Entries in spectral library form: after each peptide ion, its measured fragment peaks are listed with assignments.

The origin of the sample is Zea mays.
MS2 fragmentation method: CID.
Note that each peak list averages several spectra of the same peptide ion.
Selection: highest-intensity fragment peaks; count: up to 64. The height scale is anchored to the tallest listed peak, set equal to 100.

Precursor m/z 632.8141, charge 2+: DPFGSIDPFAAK
213.084 : 6 = b2
322.181 : 9
332.155 : 3 = a3
342.175 : 6
359.203 : 7
360.151 : 12 = b3
417.174 : 20 = b4
418.172 : 5 = b4 iso1
431.179 : 4
458.198 : 2
460.185 : 5
476.209 : 11 = a5
482.742 : 23
486.189 : 11 = b5-H2O
487.202 : 6
492.269 : 6
504.201 : 18 = b5
512.214 : 4
524.243 : 11
526.768 : 7 = y10++
533.299 : 77 = y5
575.292 : 24 = y11++
599.281 : 6 = b6-H2O
601.278 : 5
610.301 : 3
615.285 : 11
615.786 : 11
623.311 : 13
623.797 : 7 = parent-H2O++
624.297 : 9 = parent-NH3++
624.814 : 4
625.315 : 5
643.300 : 3
648.325 : 36 = y6
670.308 : 3
671.307 : 5
688.318 : 8
697.275 : 5
715.304 : 3
732.307 : 7 = b7
736.382 : 16
744.416 : 5
746.349 : 3
749.323 : 4
754.344 : 17
755.347 : 19
759.350 : 7
761.411 : 29 = y7
769.409 : 5
848.443 : 29 = y8
867.432 : 25
868.422 : 4
905.459 : 100 = y9
955.452 : 2
964.485 : 34
976.430 : 4 = b9
1023.472 : 6
1041.489 : 32
1043.509 : 4
1052.531 : 51 = y10
Assignment confidence: very high, 99%